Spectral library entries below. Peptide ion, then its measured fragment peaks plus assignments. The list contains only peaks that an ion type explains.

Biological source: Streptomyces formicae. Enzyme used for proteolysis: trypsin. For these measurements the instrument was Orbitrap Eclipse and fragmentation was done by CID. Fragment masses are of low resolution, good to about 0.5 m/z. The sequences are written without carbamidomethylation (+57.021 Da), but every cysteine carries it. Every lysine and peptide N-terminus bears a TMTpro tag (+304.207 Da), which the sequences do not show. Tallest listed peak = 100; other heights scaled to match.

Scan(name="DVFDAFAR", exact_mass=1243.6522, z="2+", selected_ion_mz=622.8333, mz_values=[420.3,464.2,465.3,501.2,579.2,613.9,781.4,825.4,852.4,853.4,999.4,1070.4], intensity_values=[21,100,8,6,6,41,98,24,19,8,7,12], annotation=["b1","y4","y4 isotope","b2-H2O","y5","p-H2O++","b4","y7","b5","b5 isotope","b6","b7"])
Probability correct: 0.99

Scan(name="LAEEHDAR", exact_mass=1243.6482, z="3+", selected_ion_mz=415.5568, mz_values=[175.1,246.1,249.6,305.2,314.1,361.2,369.7,378.7,409.6,418.3,433.8,442.7,489.3,490.3,498.3,499.2,500.3,618.4,619.3,627.3,747.4,748.4,756.3], intensity_values=[3,63,33,61,27,30,10,3,64,6,9,19,18,4,33,6,100,52,11,11,20,5,3], annotation=["y1","y2","y4++","y5-H2O++","y5++","y3","y6-H2O++","y6++","p-H2O+++","b1","b5-H2O++","b5++","b2","b2 isotope","y4","y4 isotope","b6++","b3","b3 isotope","y5","b4","b4 isotope","y6"])
Probability correct: 0.99

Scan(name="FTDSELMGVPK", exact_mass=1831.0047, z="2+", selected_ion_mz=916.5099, mz_values=[451.4,452.3,548.4,647.5,668.4,704.5,835.5,884.5,885.4,948.6,997.5,998.5,1128.5,1164.6,1185.6,1256.6,1266.6,1284.6,1285.6,1380.7], intensity_values=[4,4,87,3,16,11,11,12,3,5,18,3,17,14,18,10,3,100,17,6], annotation=["y1","b1","y2","y3","b3","y4","y5","b5","b5 isotope","y6","b6","b6 isotope","b7","y8","b8","a9","b9-H2O","b9","b9 isotope","y10"])
Probability correct: 0.99

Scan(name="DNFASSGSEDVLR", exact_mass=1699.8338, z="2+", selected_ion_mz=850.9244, mz_values=[387.2,420.2,502.4,534.2,681.4,752.4,775.3,839.4,841.9,844.3,862.5,926.4,949.4,983.4,1020.4,1167.5,1199.5,1264.5,1281.6,1296.4,1314.5,1315.5,1396.6,1413.6,1508.8,1526.6], intensity_values=[42,43,10,8,25,35,14,8,49,5,13,14,29,7,23,18,24,8,100,5,93,8,7,31,5,20], annotation=["y3","b1","y4","b2","b3","b4","y7","b5","p-H2O++","y8-H2O","y8","b6","y9","b7","y10","y11","b9","y12-NH3","y12","b10-H2O","b10","b10 isotope","b11-NH3","b11","b12-H2O","b12"])
Probability correct: 0.99